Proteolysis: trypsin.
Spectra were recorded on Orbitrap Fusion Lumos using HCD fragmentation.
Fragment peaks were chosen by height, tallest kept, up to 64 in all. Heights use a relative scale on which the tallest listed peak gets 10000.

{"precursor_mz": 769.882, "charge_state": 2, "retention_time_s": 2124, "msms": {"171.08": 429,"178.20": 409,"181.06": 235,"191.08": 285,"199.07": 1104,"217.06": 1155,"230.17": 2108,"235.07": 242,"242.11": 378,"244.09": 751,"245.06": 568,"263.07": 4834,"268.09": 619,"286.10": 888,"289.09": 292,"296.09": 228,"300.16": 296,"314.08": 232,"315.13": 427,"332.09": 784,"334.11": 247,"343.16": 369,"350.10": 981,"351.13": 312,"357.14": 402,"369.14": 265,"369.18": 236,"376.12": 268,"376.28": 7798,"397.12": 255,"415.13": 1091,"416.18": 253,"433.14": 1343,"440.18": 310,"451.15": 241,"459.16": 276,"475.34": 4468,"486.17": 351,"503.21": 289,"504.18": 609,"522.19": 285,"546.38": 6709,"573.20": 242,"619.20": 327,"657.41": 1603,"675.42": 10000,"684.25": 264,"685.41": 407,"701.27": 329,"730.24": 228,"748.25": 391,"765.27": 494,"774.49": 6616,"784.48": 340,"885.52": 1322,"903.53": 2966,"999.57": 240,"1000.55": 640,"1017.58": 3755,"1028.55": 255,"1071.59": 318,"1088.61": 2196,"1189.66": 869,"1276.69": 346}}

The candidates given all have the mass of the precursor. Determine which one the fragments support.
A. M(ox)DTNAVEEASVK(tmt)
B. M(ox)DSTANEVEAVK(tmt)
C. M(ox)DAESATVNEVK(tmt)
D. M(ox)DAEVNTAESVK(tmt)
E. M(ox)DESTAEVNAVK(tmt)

(B)
For the b and y ions, the match counts are 4 for A, 15 for B, 5 for C, 5 for D and 5 for E.

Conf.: 99%
Assignments: [(199.07, "b2-CH4SO"), (230.17, "tag ion"), (235.07, "a2"), (244.09, "NE internal"), (245.06, "b2-H2O"), (263.07, "b2"), (286.10, "b3-CH4SO"), (300.16, "VEA internal"), (315.13, "ANE internal"), (332.09, "b3-H2O"), (343.16, "NEV internal"), (350.10, "b3"), (376.28, "y1"), (416.18, "TANE internal"), (433.14, "b4-H2O"), (451.15, "b4"), (475.34, "y2"), (504.18, "b5-H2O"), (522.19, "b5"), (546.38, "y3"), (619.20, "b6-NH3"), (657.41, "y4-H2O"), (675.42, "y4"), (701.27, "b7-CH4SO"), (748.25, "b7-NH3"), (765.27, "b7"), (774.49, "y5"), (885.52, "y6-H2O"), (903.53, "y6"), (999.57, "y7-H2O"), (1000.55, "y7-NH3"), (1017.58, "y7"), (1071.59, "y8-NH3"), (1088.61, "y8"), (1189.66, "y9"), (1276.69, "y10")]